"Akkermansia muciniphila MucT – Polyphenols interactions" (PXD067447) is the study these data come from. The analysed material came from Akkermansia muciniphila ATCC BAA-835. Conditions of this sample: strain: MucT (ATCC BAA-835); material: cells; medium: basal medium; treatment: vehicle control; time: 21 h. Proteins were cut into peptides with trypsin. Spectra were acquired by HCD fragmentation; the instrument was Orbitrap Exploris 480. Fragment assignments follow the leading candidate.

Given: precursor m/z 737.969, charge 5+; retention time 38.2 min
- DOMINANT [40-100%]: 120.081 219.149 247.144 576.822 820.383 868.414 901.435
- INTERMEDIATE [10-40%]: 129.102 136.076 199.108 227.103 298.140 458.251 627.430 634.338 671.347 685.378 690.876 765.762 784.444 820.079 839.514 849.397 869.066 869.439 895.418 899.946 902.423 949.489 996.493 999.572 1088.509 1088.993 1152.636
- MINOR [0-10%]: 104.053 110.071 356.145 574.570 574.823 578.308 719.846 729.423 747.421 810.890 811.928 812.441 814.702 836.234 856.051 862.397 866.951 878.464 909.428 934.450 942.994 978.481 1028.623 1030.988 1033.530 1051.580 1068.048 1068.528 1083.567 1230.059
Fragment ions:
imm M: 104.053
imm H: 110.071
imm F: 120.081
y1-H2O: 129.102
imm Y: 136.076
internal PE-CO: 199.108
internal PE: 227.103
internal PEE: 356.145
y10++: 576.822
y5: 627.430
y11++: 634.338
y12++: 690.876
b14++: 719.846
y13++: 747.421
b16-H2O++: 810.890
y14++: 811.928
y7: 839.514
y15++: 869.439
b17++: 901.435
y16++: 942.994
b10-H2O: 978.481
b10: 996.493
y18++: 1068.048
y10: 1152.636
Interpretation: LGMHLAGTSQPEESISYFDEILDPSEPDPVRKK, 0.90
Mods: none
Elemental formula: C162H253N41O55S
Bond coverage: 12 of 32
Species: Akkermansia muciniphila
Neutral mass: 3684.809 Da